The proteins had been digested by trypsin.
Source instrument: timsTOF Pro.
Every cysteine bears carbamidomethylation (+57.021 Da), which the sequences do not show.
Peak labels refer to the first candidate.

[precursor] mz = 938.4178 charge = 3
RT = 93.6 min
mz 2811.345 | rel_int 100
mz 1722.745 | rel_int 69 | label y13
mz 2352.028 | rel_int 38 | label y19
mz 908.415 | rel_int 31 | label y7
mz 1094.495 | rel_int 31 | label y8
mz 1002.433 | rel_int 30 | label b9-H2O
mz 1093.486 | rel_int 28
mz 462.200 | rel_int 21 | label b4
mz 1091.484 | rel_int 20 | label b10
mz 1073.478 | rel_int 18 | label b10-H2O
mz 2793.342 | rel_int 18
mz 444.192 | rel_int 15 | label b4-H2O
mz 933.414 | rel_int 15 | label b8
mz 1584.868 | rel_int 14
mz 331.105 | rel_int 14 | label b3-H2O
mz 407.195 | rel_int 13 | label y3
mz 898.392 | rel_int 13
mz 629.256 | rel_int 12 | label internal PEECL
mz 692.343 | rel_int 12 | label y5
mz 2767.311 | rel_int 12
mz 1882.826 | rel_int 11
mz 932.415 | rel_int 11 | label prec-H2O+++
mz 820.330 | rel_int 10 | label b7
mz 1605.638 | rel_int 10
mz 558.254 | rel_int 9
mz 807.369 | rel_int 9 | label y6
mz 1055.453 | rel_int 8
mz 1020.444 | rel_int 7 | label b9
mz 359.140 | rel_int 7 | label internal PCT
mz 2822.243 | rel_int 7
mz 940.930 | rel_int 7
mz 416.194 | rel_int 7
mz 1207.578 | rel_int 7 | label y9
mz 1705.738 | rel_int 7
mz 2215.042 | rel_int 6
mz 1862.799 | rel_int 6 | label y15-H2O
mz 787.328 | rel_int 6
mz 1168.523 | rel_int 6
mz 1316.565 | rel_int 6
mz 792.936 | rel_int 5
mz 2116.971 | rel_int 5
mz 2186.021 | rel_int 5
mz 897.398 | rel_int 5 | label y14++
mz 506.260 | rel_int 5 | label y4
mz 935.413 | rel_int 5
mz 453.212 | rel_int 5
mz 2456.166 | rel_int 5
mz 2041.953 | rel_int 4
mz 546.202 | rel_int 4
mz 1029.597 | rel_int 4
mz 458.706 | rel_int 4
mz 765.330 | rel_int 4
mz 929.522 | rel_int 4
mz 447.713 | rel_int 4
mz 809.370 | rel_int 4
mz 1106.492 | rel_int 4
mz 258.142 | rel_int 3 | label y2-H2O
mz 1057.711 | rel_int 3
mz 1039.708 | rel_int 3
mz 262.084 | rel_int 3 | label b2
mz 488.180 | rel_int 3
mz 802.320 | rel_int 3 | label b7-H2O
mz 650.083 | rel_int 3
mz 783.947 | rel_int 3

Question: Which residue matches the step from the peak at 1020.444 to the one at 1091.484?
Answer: The gap amounts to 71.040; the matching residue is alanine (A) at residue mass 71.037.

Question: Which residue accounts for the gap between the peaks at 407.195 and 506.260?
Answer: Subtraction gives 99.065, which matches the residue mass of valine (V) (99.068).

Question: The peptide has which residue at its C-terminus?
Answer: K (lysine).

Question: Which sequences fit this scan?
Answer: CTSIPCTISAPEECLWTDWVMEK
Confidence in the match: 99%
Not ruled out: none

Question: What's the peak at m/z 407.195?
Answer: m/z 407.195 = y3; the last 3 residues (MEK), charge 1+.

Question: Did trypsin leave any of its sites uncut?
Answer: Count: 0.

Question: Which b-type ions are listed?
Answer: b2, b4, b7, b8, b9 and b10.

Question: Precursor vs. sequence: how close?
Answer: m/z (calc) = 938.4145; error = +3.5 ppm.